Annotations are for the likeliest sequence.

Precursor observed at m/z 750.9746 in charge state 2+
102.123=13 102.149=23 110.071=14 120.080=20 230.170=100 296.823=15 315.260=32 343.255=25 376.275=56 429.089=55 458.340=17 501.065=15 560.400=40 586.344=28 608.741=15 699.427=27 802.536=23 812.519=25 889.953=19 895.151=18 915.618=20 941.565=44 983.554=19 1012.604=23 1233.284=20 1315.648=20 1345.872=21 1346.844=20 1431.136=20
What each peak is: 376.275 y1, 560.400 y3, 802.536 y5, 915.618 y6, 343.255 b1, 586.344 b3, 699.427 b4, 812.519 b5, 941.565 b6, 1012.604 b7, 315.260 a1, 230.170 cleaved tag
What it could be:
- [+229.1629]-LNELLEAIK[+229.1629]	99%
Chemical formula: C63[13C]8H123N13[15N]2O19; Theoretical neutral mass: 1499.9329 Da; Bonds covered: 7 of 8; Precursor neutral mass: 1499.935 Da; Order not fixed by the main ion series: N2-E3

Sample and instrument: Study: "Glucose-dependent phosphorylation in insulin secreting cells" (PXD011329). Organism(s): Rattus norvegicus. The sample: strain: INS-1E; material: cell lysate; medium: Krebs-Ringer bicarbonate HEPES buffer; multiplexed conditions: high glucose 16.7 mM and low glucose 2.5 mM at 5, 30 and 60 min. The proteins had been digested by trypsin. Spectrometer: LTQ Orbitrap Elite.